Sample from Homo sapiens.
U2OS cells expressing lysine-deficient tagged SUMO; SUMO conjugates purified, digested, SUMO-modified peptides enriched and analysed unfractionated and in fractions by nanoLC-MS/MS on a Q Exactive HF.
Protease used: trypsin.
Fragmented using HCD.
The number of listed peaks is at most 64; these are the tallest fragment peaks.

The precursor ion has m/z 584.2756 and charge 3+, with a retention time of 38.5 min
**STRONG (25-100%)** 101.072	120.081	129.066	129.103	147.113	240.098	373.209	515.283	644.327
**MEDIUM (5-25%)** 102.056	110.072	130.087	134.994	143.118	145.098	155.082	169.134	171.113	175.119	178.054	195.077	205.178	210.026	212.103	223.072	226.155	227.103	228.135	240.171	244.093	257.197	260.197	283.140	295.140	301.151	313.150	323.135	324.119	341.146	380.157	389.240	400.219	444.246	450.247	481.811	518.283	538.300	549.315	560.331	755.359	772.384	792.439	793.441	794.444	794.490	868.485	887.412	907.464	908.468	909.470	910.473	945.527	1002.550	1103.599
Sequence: ATQVETSFDQEAAPEK
Chance of being right: 0.99
PTMs: none
Molecular formula: C74H115N19O30
Calculated mass: 1749.8057 Da
Mass error: -0.4 ppm
Cleavages seen: 9 of 15
Protein: Zinc finger and BTB domain-containing protein 5 (ZBTB5, O15062)
Neutral mass: 1749.805 Da
Ions assigned: 101.072: Imm-Q; 102.056: Imm-E; 120.081: Imm-F; 129.103: y1-H2O; 130.087: y1-NH3; 145.098: a2; 147.113: y1; 155.082: b2-H2O; 283.140: b3-H2O; 301.151: b3; 373.209: y3; 400.219: b4; 444.246: y4; 515.283: y5; 644.327: y6; 755.359: y7-NH3; 772.384: y7; 887.412: y8